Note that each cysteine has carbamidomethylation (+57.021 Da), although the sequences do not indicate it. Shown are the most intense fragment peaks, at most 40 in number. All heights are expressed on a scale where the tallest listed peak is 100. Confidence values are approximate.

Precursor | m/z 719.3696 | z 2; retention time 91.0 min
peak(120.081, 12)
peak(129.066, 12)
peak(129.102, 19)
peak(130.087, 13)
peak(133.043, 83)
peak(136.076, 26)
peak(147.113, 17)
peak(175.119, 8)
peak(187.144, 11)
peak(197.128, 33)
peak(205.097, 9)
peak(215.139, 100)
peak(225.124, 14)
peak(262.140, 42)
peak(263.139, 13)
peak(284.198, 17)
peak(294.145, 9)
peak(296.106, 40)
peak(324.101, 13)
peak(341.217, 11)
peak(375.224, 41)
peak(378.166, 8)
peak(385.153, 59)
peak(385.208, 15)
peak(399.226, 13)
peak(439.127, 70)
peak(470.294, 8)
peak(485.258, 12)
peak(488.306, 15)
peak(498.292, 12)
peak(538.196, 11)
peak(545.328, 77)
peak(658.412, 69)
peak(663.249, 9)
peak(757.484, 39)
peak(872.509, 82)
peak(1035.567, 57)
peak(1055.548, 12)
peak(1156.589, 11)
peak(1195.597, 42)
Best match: EICYDVLGLLDK (prob. 0.99)
Formula: C64H104N14O21S | Share of listed intensity explained: 86% | Protein's organism: Apis mellifera | Observed mass: 1436.725 Da | Residues the ladder does not order: E1-I2
Peak identities: 147.113 [y1], 262.140 [y2], 375.224 [y3], 488.306 [y4], 545.328 [y5], 658.412 [y6], 757.484 [y7], 872.509 [y8], 1035.567 [y9], 1195.597 [y10], 129.102 [y1-H2O], 130.087 [y1-NH3], 470.294 [y4-H2O], 225.124 [b2-H2O], 385.153 [b3-H2O], 663.249 [b5-H2O], 215.139 [a2], 284.198 [internal-LGL], 296.106 [internal-CY-CO], 324.101 [internal-CY], 378.166 [internal-YDV], 385.208 [internal-DVLG], 399.226 [internal-GLLD], 439.127 [internal-CYD], 538.196 [internal-CYDV], 133.043 [Imm-C(cam)], 136.076 [Imm-Y]

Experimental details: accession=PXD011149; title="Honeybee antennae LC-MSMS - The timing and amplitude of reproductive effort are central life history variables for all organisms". The analysed material came from Apis mellifera. The study asks why honey bees selected for royal jelly production raise far more queens, focusing on sensory differences in nurse bees. Antennal proteomes of nurse bees from unselected Italian bees and royal jelly bees (3 colonies each) were compared by label-free quantification. The proteins underwent trypsin digestion. Acquired on Q Exactive.